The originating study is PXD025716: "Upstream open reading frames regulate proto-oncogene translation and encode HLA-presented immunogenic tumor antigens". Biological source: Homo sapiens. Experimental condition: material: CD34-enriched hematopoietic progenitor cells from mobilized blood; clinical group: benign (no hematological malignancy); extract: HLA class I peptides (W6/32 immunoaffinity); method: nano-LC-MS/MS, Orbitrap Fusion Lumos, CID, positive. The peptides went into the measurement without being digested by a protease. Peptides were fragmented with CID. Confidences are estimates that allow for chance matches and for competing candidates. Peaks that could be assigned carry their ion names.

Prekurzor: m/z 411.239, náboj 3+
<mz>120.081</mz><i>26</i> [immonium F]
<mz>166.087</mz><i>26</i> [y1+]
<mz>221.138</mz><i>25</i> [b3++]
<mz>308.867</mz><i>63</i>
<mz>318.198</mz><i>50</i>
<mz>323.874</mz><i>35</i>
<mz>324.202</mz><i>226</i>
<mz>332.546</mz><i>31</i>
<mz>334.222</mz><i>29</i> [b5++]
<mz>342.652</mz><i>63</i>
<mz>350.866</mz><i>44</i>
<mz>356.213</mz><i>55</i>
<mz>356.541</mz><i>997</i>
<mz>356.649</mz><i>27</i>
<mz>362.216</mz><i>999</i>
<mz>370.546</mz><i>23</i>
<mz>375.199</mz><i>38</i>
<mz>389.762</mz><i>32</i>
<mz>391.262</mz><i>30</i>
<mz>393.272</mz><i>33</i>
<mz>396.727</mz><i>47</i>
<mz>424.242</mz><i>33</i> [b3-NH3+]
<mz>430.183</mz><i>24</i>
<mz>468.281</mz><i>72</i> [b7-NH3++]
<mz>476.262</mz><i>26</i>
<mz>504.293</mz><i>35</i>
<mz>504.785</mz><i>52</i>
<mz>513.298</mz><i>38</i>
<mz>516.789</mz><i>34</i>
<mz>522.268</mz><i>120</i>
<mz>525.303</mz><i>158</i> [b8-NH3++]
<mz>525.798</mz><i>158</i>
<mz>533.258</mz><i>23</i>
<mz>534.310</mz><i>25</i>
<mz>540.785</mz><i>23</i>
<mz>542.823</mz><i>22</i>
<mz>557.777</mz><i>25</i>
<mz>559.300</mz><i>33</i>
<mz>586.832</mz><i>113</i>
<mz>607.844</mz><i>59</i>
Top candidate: RRQLLRENF - 90%
Chemical formula: C53H90N20O14
Cleavages seen: 3 of 8
Source protein: DNA ligase 1 (LIG1, P18858)
Organism: Homo sapiens
Neutral mass: 1230.695 Da